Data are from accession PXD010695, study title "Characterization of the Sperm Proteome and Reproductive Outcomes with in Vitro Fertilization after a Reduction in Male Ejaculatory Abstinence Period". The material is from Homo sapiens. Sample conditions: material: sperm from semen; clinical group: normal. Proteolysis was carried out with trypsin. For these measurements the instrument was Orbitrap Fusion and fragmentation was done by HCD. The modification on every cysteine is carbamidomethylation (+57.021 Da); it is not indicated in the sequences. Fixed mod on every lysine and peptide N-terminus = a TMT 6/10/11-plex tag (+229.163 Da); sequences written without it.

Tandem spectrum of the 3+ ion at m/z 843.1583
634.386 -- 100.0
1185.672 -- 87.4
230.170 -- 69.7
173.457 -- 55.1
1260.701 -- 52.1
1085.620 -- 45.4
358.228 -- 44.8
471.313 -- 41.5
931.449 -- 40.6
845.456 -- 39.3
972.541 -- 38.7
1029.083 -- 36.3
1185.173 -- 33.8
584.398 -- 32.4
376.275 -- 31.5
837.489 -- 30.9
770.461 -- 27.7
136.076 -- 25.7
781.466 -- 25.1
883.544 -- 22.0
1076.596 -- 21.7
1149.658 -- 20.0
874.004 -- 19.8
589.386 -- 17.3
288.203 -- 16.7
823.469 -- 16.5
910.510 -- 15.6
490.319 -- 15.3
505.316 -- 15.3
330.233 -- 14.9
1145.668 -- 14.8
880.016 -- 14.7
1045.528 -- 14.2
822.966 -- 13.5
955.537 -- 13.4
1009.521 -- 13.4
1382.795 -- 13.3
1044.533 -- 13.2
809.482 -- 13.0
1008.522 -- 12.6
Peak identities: y1 = 376.28; y2 = 505.32; y4 = 781.47; y5 = 910.51; y6 2+ = 634.39; y7 = 1382.80; y9 2+ = 822.97; y12 2+ = 972.54; y13 2+ = 1029.08; y14 2+ = 1085.62; b1 = 358.23; b2 = 471.31; b3 = 584.40; b5 = 770.46; b6 = 883.54; b8 = 1145.67; b9 = 1260.70; b10 2+ = 809.48; b11 2+ = 874.00; b12 2+ = 955.54; b14 2+ = 1076.60; a1 = 330.23; parent-NH3 3+ = 837.49; Imm-Y = 136.08; whole tag = 230.17; y9 2+ M+1 = 823.47
Possible sequences:
1) QLLGELYVDKEYLEK	very high, 99%
Modifications: only the fixed ones; Elemental formula: C109[13C]12H194N21[15N]3O33; Calculated monoisotopic mass: 2526.4554 Da; Error: -0.9 ppm; Explained intensity: 67%; Bond coverage: 12 of 14; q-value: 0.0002; Protein: Outer dynein arm-docking complex subunit 4 (ODAD4, Q96NG3); Residues: 189-203